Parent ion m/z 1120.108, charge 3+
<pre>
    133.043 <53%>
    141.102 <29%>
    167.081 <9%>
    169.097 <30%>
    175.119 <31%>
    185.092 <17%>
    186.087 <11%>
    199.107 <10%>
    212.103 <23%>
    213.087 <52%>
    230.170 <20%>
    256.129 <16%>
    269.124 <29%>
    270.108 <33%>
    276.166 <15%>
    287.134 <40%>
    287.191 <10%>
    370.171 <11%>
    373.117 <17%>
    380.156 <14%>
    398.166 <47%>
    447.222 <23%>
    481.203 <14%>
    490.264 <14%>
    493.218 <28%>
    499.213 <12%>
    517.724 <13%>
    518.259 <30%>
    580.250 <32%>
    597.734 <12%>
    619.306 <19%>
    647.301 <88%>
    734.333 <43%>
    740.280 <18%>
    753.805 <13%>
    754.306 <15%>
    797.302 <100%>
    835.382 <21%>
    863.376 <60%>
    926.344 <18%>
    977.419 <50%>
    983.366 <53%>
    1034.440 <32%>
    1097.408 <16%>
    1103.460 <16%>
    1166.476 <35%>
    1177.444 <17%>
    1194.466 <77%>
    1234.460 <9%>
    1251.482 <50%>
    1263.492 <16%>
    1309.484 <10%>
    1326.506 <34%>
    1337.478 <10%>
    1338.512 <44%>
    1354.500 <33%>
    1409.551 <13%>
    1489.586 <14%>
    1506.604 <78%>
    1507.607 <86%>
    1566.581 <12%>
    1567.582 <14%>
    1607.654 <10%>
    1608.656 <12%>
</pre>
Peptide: [TMT6plex]-GC[Carbamidomethyl]AESENGC[Carbamidomethyl]C[Carbamidomethyl]PDGQTPASGPNGEGC[Carbamidomethyl]SGC[Carbamidomethyl]TR - 99%
Cleavages seen: 26 of 29
Species: Drosophila melanogaster
Peak annotations:
<pre>
    133.043 <53%> <imm. C(cam)>
    141.102 <29%> <int. PA-CO>
    167.081 <9%> <unassigned>
    169.097 <30%> <int. PA>
    175.119 <31%> <y1>
    185.092 <17%> <int. PD-CO>
    186.087 <11%> <int. GQ>
    199.107 <10%> <int. TP>
    212.103 <23%> <int. PN>
    213.087 <52%> <int. PD>
    230.170 <20%> <intact tag>
    256.129 <16%> <int. PAS>
    269.124 <29%> <int. GPN>
    270.108 <33%> <int. PDG>
    276.166 <15%> <y2>
    287.134 <40%> <int. GQT>
    287.191 <10%> <b1>
    370.171 <11%> <unassigned>
    373.117 <17%> <int. C[Carbamidomethyl]PD>
    380.156 <14%> <unassigned>
    398.166 <47%> <int. PDGQ>
    447.222 <23%> <b2>
    481.203 <14%> <unassigned>
    490.264 <14%> <a3>
    493.218 <28%> <y4>
    499.213 <12%> <int. PDGQT>
    517.724 <13%> <unassigned>
    518.259 <30%> <b3>
    580.250 <32%> <y5>
    597.734 <12%> <y11 2+>
    619.306 <19%> <a4>
    647.301 <88%> <b4>
    734.333 <43%> <b5>
    740.280 <18%> <y6>
    753.805 <13%> <y15 2+>
    754.306 <15%> <y15 2+ isotope>
    797.302 <100%> <y7>
    835.382 <21%> <a6>
    863.376 <60%> <b6>
    926.344 <18%> <y8>
    977.419 <50%> <b7>
    983.366 <53%> <y9>
    1034.440 <32%> <b8>
    1097.408 <16%> <y10>
    1103.460 <16%> <unassigned>
    1166.476 <35%> <a9>
    1177.444 <17%> <b9-NH3>
    1194.466 <77%> <b9>
    1234.460 <9%> <y12-NH3>
    1251.482 <50%> <y12>
    1263.492 <16%> <unassigned>
    1309.484 <10%> <unassigned>
    1326.506 <34%> <a10>
    1337.478 <10%> <b10-NH3>
    1338.512 <44%> <y13>
    1354.500 <33%> <b10>
    1409.551 <13%> <y14>
    1489.586 <14%> <y15-NH3>
    1506.604 <78%> <y15>
    1507.607 <86%> <y15 isotope>
    1566.581 <12%> <b12>
    1567.582 <14%> <b12 isotope>
    1607.654 <10%> <y16>
    1608.656 <12%> <y16 isotope>
</pre>

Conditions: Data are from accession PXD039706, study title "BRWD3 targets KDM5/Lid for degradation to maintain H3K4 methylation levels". The material is from Drosophila melanogaster. Digestion of the proteins employed trypsin. MS instrument: Orbitrap Fusion | fragmentation: HCD.